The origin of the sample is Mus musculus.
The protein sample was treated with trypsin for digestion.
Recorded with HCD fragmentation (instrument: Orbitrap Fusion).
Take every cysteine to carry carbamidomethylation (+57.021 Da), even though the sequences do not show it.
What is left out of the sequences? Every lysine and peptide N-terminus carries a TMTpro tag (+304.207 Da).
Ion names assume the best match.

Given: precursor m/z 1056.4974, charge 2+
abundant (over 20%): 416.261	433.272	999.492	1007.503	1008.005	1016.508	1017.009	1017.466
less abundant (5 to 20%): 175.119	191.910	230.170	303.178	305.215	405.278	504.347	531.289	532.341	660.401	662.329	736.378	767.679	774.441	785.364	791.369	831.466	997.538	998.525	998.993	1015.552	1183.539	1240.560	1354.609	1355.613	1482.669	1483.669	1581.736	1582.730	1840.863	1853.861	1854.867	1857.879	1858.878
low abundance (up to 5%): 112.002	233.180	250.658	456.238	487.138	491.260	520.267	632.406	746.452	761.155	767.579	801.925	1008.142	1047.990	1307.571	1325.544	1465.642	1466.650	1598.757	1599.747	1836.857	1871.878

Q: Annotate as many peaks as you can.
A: y1 = 175.119 | y2 = 303.178 | intact tag = 305.215 | a1 = 405.278 | y3 = 416.261 | b1 = 433.272 | a2 = 504.347 | y4 = 531.289 | b2 = 532.341 | a3 = 632.406 | b3 = 660.401 | y5 = 662.329 | a4 = 746.452 | b4 = 774.441 | y6 = 791.369 | b5 = 831.466 | b7-H3PO4 = 997.538 | parent-H3PO4²⁺ = 1007.503 | parent-H3PO4²⁺ isotope = 1008.005 | y8 = 1017.466 | y10-H3PO4 = 1183.539 | y11-H3PO4 = 1240.560 | y12-H3PO4 = 1354.609 | y12-H3PO4 isotope = 1355.613 | y13-H3PO4 = 1482.669 | y13-H3PO4 isotope = 1483.669 | y14-H3PO4 = 1581.736 | y14-H3PO4 isotope = 1582.730 | b12-H3PO4 = 1598.757 | b12-H3PO4 isotope = 1599.747

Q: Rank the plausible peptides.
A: QVQNGPS[Phospho]PEEMDIQR
Match probability: 0.99

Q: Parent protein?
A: Ena/VASP-like protein (Evl, P70429), residues 124 to 138.

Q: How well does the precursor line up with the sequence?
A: The m/z should be 1056.4912 in theory, so the error is +5.8 ppm.